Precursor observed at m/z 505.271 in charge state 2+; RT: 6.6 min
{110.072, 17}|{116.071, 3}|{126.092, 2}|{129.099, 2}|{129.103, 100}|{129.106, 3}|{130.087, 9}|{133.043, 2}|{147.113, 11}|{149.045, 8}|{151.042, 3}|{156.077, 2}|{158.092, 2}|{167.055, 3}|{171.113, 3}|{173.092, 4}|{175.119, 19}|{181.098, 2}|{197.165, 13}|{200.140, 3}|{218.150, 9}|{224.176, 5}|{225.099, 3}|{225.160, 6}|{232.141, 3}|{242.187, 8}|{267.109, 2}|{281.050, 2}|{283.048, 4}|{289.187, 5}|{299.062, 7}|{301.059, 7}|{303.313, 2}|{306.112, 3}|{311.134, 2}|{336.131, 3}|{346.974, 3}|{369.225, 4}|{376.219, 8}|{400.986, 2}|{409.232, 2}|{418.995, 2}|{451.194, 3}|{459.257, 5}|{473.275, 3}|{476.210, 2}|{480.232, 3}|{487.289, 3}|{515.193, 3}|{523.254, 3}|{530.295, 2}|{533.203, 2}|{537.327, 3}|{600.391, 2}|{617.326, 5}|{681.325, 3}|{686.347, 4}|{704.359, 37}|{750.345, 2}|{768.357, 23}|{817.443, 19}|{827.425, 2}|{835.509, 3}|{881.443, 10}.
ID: KLSSAM[+15.9949]SAAK
Reliability: almost certain
Close rivals: none
Formula: C41H76N12O15S; Calculated mass: 1008.5274 Da; Share of listed intensity explained: 63%; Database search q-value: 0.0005; From protein: Malate dehydrogenase, cytoplasmic (Mdh1, P14152)
Peaks accounted for:
{110.072, 17} n/a|{116.071, 3} n/a|{126.092, 2} n/a|{129.099, 2} n/a|{129.103, 100} y1-H2O|{129.106, 3} n/a|{130.087, 9} y1-NH3|{133.043, 2} n/a|{147.113, 11} y1|{149.045, 8} n/a|{151.042, 3} n/a|{156.077, 2} n/a|{158.092, 2} n/a|{167.055, 3} n/a|{171.113, 3} n/a|{173.092, 4} n/a|{175.119, 19} n/a|{181.098, 2} n/a|{197.165, 13} n/a|{200.140, 3} y2-H2O|{218.150, 9} y2|{224.176, 5} b2-H2O|{225.099, 3} n/a|{225.160, 6} b2-NH3|{232.141, 3} n/a|{242.187, 8} b2|{267.109, 2} n/a|{281.050, 2} n/a|{283.048, 4} n/a|{289.187, 5} y3|{299.062, 7} n/a|{301.059, 7} n/a|{303.313, 2} n/a|{306.112, 3} int SAM[+15.9949]|{311.134, 2} n/a|{336.131, 3} n/a|{346.974, 3} n/a|{369.225, 4} n/a|{376.219, 8} y4|{400.986, 2} n/a|{409.232, 2} n/a|{418.995, 2} n/a|{451.194, 3} n/a|{459.257, 5} y5-CH4SO|{473.275, 3} p-CH4SO 2+|{476.210, 2} n/a|{480.232, 3} n/a|{487.289, 3} b5|{515.193, 3} n/a|{523.254, 3} y5|{530.295, 2} y6-CH4SO|{533.203, 2} n/a|{537.327, 3} n/a|{600.391, 2} n/a|{617.326, 5} y7-CH4SO|{681.325, 3} y7|{686.347, 4} n/a|{704.359, 37} y8-CH4SO|{750.345, 2} y8-H2O|{768.357, 23} y8|{817.443, 19} y9-CH4SO|{827.425, 2} n/a|{835.509, 3} n/a|{881.443, 10} y9.

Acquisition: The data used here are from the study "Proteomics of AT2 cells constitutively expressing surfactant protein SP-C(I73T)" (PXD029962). Material from Mus musculus was analysed. Proteomic comparison of isolated lung alveolar type 2 cells from postnatal day 21 mice. Mice carry the surfactant protein C I73T knock-in mutation, with or without AT2-specific Emc3 deletion, and are compared with controls. The aim is to see how Emc3 loss changes the proteome altered by the mutation. Sample conditions: strain: C57BL/6J; material: isolated lung alveolar type 2 cells; genotype: Sftpc I73T knock-in (I73T/CreERT). Protease: trypsin. Acquisition: HCD on Q Exactive HF.